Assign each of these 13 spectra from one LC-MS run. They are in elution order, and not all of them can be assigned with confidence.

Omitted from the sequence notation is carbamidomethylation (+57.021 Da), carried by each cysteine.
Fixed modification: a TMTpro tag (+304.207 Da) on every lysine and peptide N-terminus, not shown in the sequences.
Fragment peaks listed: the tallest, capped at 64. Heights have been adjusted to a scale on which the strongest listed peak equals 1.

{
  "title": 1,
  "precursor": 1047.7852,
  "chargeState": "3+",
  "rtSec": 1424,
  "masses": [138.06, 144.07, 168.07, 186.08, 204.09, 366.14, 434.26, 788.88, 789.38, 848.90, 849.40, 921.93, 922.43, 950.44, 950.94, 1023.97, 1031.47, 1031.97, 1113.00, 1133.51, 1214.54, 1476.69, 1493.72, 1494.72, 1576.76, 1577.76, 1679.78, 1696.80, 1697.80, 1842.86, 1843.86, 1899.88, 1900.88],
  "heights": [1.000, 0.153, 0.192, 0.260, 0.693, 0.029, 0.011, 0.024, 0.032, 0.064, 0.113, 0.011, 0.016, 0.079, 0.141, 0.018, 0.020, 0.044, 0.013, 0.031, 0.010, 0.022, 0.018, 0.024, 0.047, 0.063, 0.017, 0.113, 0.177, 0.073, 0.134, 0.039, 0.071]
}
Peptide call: no peptide assigned

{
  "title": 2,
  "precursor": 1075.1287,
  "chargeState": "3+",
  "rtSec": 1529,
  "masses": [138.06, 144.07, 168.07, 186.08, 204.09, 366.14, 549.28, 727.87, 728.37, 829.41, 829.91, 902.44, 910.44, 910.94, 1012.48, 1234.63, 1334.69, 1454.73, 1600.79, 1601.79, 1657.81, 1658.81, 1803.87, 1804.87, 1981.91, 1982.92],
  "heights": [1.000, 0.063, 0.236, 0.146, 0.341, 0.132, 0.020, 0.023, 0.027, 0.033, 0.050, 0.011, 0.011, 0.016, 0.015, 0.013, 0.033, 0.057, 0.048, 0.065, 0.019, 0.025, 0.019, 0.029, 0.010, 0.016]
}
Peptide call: unassigned

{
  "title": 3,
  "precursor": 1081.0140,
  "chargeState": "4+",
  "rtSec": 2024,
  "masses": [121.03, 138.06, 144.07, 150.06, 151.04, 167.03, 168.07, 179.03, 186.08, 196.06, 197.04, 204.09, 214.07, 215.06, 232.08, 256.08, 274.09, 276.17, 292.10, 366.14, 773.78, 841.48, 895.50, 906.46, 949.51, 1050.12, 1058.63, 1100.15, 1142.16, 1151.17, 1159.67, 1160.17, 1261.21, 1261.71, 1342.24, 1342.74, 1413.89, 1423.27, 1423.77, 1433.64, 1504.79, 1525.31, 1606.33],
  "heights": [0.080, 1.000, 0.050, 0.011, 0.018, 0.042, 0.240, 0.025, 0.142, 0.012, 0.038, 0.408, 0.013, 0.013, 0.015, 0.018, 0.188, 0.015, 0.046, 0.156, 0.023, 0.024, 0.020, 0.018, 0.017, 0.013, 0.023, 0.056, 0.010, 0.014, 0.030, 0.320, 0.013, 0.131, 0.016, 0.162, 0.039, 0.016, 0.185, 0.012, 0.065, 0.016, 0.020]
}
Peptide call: KKEDALN[Glycan:HexNAc4Hex5NeuAc2]ETR
P(correct): 90%
Precursor mass error: +1.7 ppm
Bonds covered: 2 of 9
Protein match: Clusterin (CLU, P10909)
Assigned peaks: {"138.06": "oxonium HexNAc fragment", "144.07": "oxonium HexNAc fragment", "168.07": "oxonium HexNAc-2H2O", "186.08": "oxonium HexNAc-H2O", "204.09": "oxonium HexNAc", "274.09": "oxonium NeuAc-H2O", "276.17": "y2", "292.10": "oxonium NeuAc", "366.14": "oxonium HexHexNAc", "773.78": "Y1^3", "841.48": "Y2^3", "895.50": "Y3^3", "949.51": "Y4^3", "1058.63": "Y0^2", "1160.17": "Y1^2", "1261.71": "Y2^2", "1342.74": "Y3^2", "1413.89": "b4", "1423.77": "Y4^2", "1504.79": "Y5^2"}

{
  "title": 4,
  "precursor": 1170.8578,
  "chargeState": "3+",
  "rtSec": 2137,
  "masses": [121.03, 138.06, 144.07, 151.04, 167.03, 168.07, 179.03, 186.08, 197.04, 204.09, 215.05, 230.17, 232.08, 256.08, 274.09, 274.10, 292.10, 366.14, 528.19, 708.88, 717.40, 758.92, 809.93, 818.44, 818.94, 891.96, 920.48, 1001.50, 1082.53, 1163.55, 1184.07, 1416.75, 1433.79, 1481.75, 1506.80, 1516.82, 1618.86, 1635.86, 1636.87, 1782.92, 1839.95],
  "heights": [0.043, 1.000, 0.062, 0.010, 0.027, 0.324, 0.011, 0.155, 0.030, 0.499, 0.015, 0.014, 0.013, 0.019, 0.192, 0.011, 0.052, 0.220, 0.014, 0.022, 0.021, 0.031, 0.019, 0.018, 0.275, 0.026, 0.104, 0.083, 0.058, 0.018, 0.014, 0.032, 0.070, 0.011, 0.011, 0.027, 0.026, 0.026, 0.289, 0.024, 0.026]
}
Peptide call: no peptide assigned

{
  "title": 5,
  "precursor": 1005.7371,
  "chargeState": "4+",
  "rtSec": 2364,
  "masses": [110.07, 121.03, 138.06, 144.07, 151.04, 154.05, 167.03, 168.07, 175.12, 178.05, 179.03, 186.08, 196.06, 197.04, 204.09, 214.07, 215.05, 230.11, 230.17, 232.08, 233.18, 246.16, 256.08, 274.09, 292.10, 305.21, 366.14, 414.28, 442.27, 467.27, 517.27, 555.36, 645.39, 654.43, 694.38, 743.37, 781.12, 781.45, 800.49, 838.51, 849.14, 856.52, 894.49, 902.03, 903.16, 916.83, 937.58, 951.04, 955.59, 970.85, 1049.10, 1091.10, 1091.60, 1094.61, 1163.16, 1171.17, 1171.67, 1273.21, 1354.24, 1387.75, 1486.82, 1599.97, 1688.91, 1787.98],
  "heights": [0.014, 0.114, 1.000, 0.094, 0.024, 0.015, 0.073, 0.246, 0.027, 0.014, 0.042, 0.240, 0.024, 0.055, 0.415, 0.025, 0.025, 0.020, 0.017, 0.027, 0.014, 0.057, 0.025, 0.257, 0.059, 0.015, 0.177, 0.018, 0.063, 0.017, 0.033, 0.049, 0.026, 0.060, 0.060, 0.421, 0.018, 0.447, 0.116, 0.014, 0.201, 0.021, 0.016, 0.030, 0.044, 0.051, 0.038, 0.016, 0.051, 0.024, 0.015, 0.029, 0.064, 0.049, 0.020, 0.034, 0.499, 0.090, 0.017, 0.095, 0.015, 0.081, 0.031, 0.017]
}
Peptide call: HLVTTVPKDPEAAEAR and O-linked sugar of composition HexNAc3Hex3NeuAc2 (+1677.587 Da), position not fixed by the fragments
P(correct): 90%
Assigned peaks: {"110.07": "H immonium", "138.06": "oxonium HexNAc fragment", "144.07": "oxonium HexNAc fragment", "168.07": "oxonium HexNAc-2H2O", "175.12": "y1", "186.08": "oxonium HexNAc-H2O", "204.09": "oxonium HexNAc", "246.16": "y2", "274.09": "oxonium NeuAc-H2O", "292.10": "oxonium NeuAc", "305.21": "tag ion", "366.14": "oxonium HexHexNAc", "414.28": "a1", "442.27": "b1", "517.27": "y5", "555.36": "b2", "645.39": "PKD internal", "654.43": "b3", "694.38": "y10^2", "743.37": "y7", "781.45": "Y0^3", "800.49": "b9^2", "838.51": "b5-H2O", "849.14": "Y1^3", "856.52": "b5", "894.49": "y14^2", "937.58": "b6-H2O", "951.04": "y15^2", "955.59": "b6", "1049.10": "b14^2", "1171.67": "Y0^2", "1273.21": "Y1^2", "1387.75": "y10", "1486.82": "y11", "1599.97": "b9", "1688.91": "y13", "1787.98": "y14"}

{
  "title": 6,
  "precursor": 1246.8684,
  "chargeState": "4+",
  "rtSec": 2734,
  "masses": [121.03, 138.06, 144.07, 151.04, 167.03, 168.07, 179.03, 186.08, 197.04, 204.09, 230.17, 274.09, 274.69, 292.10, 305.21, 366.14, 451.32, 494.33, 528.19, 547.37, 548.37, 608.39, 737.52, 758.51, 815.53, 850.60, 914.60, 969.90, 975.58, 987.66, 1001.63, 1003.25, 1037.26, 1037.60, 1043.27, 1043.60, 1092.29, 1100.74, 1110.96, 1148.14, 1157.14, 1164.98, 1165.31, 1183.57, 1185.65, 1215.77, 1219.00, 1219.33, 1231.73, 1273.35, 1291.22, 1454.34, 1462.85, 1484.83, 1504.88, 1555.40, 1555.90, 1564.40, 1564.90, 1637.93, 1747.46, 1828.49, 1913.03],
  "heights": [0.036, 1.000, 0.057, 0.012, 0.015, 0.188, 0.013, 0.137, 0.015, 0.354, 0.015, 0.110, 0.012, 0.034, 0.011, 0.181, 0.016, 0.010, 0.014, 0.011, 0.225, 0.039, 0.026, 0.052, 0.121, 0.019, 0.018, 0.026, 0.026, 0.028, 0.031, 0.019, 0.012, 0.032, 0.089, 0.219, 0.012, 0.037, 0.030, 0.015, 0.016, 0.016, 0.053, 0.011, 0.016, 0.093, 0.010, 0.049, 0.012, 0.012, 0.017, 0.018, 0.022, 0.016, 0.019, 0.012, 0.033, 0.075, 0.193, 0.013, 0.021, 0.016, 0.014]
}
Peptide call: none found

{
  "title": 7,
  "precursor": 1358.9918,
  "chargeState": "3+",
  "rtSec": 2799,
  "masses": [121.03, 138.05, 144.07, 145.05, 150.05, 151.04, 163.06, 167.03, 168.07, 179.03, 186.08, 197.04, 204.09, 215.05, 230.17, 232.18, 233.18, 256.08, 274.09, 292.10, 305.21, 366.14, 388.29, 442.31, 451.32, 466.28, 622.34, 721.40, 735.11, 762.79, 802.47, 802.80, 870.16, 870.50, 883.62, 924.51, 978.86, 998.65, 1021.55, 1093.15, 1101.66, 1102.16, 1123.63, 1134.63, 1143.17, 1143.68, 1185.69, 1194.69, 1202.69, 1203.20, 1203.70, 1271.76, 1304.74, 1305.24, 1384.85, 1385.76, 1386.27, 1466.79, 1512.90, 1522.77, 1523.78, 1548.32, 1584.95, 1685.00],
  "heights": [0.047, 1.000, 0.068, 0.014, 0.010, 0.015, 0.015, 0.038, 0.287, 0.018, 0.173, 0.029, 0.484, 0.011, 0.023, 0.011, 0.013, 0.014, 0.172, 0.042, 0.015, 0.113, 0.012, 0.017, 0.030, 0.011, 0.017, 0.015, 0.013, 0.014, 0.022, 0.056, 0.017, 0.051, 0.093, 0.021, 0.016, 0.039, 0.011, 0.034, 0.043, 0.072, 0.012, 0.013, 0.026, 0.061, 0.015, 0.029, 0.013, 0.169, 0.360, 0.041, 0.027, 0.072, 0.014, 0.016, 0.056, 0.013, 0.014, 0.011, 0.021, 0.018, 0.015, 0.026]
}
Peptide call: N[Glycan:HexNAc3Hex6NeuAc1]VTAQICIDKK
P(correct): 90%
Precursor mass error: +0.2 ppm
Bonds covered: 7 of 10
Protein match: Collagen alpha-1(VI) chain (COL6A1, P12109)
Assigned peaks: {"138.05": "oxonium HexNAc fragment", "144.07": "oxonium HexNAc fragment", "168.07": "oxonium HexNAc-2H2O", "186.08": "oxonium HexNAc-H2O", "204.09": "oxonium HexNAc", "274.09": "oxonium NeuAc-H2O", "292.10": "oxonium NeuAc", "305.21": "tag ion", "366.14": "oxonium HexHexNAc", "442.31": "y2^2", "451.32": "y1", "802.47": "Y1^3", "802.80": "Y1^3+i", "870.16": "Y2^3", "870.50": "Y2^3+i", "883.62": "y2", "998.65": "y3", "1101.66": "Y0^2", "1102.16": "Y0^2+i", "1203.20": "Y1^2", "1203.70": "Y1^2+i", "1271.76": "y5", "1304.74": "Y2^2", "1305.24": "Y2^2+i", "1384.85": "y6", "1385.76": "Y3^2", "1466.79": "Y4^2", "1512.90": "y7", "1685.00": "y9"}

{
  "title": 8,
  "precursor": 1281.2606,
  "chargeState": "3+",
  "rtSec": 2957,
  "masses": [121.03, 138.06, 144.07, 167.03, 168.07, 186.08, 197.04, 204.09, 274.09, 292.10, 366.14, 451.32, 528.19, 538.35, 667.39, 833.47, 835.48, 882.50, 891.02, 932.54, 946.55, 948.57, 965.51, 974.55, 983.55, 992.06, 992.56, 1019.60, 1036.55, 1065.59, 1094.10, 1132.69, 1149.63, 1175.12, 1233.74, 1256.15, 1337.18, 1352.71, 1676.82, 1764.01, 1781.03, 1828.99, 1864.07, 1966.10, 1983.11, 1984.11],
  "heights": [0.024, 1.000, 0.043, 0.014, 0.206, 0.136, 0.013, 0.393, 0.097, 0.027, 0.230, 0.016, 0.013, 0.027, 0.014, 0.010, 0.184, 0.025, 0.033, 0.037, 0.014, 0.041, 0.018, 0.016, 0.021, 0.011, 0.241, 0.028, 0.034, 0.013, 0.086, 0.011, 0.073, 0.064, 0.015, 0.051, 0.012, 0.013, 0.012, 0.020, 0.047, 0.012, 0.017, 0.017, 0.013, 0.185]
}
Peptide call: N[Glycan:HexNAc4Hex5Fuc1NeuAc1]ETLALPAESK at M+1
P(correct): 90%
Bonds covered: 8 of 10
Protein match: Target of Nesh-SH3 (ABI3BP, Q7Z7G0)
Assigned peaks: {"138.06": "oxonium HexNAc fragment", "144.07": "oxonium HexNAc fragment", "168.07": "oxonium HexNAc-2H2O", "186.08": "oxonium HexNAc-H2O", "204.09": "oxonium HexNAc", "274.09": "oxonium NeuAc-H2O", "292.10": "oxonium NeuAc", "366.14": "oxonium HexHexNAc", "451.32": "y1", "528.19": "oxonium Hex2HexNAc", "538.35": "y2", "667.39": "y3", "833.47": "b5", "835.48": "y5", "891.02": "Y0^2", "946.55": "b6", "948.57": "y6", "992.56": "Y1^2", "1019.60": "y7", "1065.59": "Y1+Fuc^2", "1094.10": "Y2^2", "1132.69": "y8", "1175.12": "Y3^2", "1233.74": "y9", "1256.15": "Y4^2", "1337.18": "Y5^2", "1781.03": "Y0", "1984.11": "Y1"}

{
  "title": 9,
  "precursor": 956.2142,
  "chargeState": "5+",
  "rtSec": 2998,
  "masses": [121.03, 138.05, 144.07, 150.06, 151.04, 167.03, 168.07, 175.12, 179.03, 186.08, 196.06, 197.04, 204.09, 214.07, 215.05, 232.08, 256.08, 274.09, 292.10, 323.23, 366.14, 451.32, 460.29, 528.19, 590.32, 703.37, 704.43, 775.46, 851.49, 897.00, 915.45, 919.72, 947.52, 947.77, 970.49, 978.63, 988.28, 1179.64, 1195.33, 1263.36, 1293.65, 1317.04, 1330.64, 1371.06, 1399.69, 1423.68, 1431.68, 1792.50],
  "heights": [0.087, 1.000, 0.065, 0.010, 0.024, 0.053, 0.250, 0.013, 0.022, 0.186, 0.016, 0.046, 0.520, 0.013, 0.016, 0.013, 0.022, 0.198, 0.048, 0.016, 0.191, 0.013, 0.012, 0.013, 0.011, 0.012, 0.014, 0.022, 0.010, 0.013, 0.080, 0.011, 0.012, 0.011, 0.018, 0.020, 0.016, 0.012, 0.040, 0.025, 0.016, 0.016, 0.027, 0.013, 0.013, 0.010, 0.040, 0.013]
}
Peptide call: none found

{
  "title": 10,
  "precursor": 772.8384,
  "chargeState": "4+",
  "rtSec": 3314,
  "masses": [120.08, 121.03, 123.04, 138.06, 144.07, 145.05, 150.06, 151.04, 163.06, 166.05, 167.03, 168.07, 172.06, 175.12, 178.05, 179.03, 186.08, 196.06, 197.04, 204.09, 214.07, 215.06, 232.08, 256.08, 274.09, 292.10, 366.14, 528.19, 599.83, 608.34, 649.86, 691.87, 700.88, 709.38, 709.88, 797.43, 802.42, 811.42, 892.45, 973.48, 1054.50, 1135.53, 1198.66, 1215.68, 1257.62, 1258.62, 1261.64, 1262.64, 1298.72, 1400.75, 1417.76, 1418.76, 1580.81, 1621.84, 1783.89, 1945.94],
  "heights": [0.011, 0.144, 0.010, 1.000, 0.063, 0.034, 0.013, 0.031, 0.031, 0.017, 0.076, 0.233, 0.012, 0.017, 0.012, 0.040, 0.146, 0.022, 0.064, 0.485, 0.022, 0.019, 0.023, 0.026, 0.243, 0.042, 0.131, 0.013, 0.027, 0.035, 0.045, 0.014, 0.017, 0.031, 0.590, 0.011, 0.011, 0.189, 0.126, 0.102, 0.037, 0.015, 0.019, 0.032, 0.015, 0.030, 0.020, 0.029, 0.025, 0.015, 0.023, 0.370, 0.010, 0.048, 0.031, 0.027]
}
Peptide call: N[Glycan:HexNAc3Hex6NeuAc1]GSLFAFR
P(correct): 90%
Precursor mass error: +0.2 ppm
Bonds covered: 2 of 7
Protein match: Vitronectin (VTN, P04004)
Assigned peaks: {"120.08": "F immonium", "138.06": "oxonium HexNAc fragment", "144.07": "oxonium HexNAc fragment", "168.07": "oxonium HexNAc-2H2O", "175.12": "y1", "186.08": "oxonium HexNAc-H2O", "204.09": "oxonium HexNAc", "274.09": "oxonium NeuAc-H2O", "292.10": "oxonium NeuAc", "366.14": "oxonium HexHexNAc", "528.19": "oxonium Hex2HexNAc", "608.34": "Y0^2", "709.88": "Y1^2", "797.43": "y7", "811.42": "Y2^2", "892.45": "Y3^2", "973.48": "Y4^2", "1054.50": "Y5^2", "1215.68": "Y0", "1418.76": "Y1", "1621.84": "Y2", "1783.89": "Y3", "1945.94": "Y4"}

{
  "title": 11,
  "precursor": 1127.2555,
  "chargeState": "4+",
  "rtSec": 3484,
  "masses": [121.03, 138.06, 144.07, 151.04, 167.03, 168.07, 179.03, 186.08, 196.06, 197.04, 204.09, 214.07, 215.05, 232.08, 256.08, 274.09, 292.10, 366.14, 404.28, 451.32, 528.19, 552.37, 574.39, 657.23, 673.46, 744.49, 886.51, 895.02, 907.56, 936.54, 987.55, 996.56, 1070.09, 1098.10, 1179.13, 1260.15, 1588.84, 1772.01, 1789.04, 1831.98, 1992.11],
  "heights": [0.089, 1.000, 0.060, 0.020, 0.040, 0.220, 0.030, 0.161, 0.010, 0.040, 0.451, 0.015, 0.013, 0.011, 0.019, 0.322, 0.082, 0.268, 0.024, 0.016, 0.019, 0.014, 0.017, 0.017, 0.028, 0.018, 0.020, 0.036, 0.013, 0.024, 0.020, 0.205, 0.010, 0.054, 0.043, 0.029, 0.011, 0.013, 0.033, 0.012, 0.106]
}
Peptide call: VGLVAYSNETK plus an N-glycan near 2717 Da; its composition is open
P(correct): 90%
Assigned peaks: {"138.06": "oxonium HexNAc fragment", "144.07": "oxonium HexNAc fragment", "168.07": "oxonium HexNAc-2H2O", "186.08": "oxonium HexNAc-H2O", "204.09": "oxonium HexNAc", "274.09": "oxonium NeuAc-H2O", "292.10": "oxonium NeuAc", "366.14": "oxonium HexHexNAc", "404.28": "b1", "451.32": "y1", "528.19": "oxonium Hex2HexNAc", "552.37": "y2", "574.39": "b3", "657.23": "oxonium HexHexNAcNeuAc", "673.46": "b4", "744.49": "b5", "895.02": "Y0^2", "907.56": "b6", "996.56": "Y1^2", "1098.10": "Y2^2", "1179.13": "Y3^2", "1260.15": "Y4^2", "1789.04": "Y0", "1992.11": "Y1"}

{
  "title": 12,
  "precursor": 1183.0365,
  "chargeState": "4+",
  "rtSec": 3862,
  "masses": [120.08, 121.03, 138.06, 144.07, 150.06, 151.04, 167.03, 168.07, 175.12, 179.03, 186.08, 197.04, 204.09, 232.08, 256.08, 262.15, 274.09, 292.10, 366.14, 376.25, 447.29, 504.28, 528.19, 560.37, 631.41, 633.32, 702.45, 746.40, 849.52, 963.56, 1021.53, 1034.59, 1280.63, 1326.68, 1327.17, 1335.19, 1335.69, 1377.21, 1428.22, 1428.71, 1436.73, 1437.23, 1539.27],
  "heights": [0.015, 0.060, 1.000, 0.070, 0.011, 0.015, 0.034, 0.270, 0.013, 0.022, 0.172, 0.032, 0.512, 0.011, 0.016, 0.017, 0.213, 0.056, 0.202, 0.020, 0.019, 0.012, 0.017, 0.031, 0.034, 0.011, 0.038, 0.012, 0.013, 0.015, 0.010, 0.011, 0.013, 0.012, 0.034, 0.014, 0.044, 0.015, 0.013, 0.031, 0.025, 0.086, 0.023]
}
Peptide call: AALAAFNAQNNGSNFQLEEISR with an N-glycan of about 2060 Da, composition not settled
P(correct): 90%
Assigned peaks: {"120.08": "F immonium", "138.06": "oxonium HexNAc fragment", "144.07": "oxonium HexNAc fragment", "168.07": "oxonium HexNAc-2H2O", "175.12": "y1", "186.08": "oxonium HexNAc-H2O", "204.09": "oxonium HexNAc", "262.15": "y2", "274.09": "oxonium NeuAc-H2O", "292.10": "oxonium NeuAc", "366.14": "oxonium HexHexNAc", "376.25": "b1", "447.29": "b2", "504.28": "y4", "528.19": "oxonium Hex2HexNAc", "560.37": "b3", "631.41": "b4", "633.32": "y5", "702.45": "b5", "746.40": "y6", "849.52": "b6", "963.56": "b7", "1021.53": "y8", "1034.59": "b8", "1335.19": "Y0^2", "1436.73": "Y1^2"}

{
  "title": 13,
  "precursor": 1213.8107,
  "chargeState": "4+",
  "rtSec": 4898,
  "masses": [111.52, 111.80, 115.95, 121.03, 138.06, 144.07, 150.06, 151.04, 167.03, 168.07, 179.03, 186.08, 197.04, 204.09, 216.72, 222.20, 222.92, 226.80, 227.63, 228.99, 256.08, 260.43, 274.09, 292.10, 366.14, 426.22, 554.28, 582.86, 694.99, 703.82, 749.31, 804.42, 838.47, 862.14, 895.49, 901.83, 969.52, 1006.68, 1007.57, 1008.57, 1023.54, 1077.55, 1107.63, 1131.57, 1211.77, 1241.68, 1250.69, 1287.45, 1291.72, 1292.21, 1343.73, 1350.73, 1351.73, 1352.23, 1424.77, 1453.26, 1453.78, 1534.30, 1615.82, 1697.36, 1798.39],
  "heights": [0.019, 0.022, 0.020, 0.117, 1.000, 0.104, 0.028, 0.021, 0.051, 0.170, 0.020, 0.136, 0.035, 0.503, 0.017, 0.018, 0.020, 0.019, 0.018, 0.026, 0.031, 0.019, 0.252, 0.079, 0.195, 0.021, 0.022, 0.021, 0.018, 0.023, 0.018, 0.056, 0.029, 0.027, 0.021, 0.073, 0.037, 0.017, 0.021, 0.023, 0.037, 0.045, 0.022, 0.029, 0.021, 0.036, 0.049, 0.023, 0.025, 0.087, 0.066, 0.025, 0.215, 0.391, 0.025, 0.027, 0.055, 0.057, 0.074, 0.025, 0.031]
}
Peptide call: LGSFEGLVN[Glycan:HexNAc4Hex5Fuc1NeuAc2]LTFIHLQHNR at M+2
P(correct): 90%
Bonds covered: 8 of 18
Protein match: Lumican (LUM, P51884)
Assigned peaks: {"138.06": "oxonium HexNAc fragment", "144.07": "oxonium HexNAc fragment", "168.07": "oxonium HexNAc-2H2O", "186.08": "oxonium HexNAc-H2O", "204.09": "oxonium HexNAc", "274.09": "oxonium NeuAc-H2O", "292.10": "oxonium NeuAc", "366.14": "oxonium HexHexNAc", "426.22": "y3", "554.28": "y4", "804.42": "y6", "838.47": "b5", "895.49": "b6", "969.52": "y16^2", "1008.57": "b7", "1107.63": "b8", "1351.73": "Y1^2", "1352.23": "Y1^2+i", "1424.77": "Y1+Fuc^2", "1534.30": "Y3^2"}

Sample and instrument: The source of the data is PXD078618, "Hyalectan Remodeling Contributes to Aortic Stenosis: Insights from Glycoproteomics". Source organism: Homo sapiens. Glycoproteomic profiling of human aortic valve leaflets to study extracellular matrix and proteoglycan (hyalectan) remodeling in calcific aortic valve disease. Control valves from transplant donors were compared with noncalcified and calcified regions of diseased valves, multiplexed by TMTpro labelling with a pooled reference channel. The sample: material: aortic valve leaflet; extract: guanidine HCl extract, glycopeptide enriched (HILIC-Z); multiplexed groups: control valve, noncalcified and calcified regions of diseased valve, pooled reference. Protease used: trypsin. The measurements used Orbitrap Ascend as the mass spectrometer and HCD for fragmentation.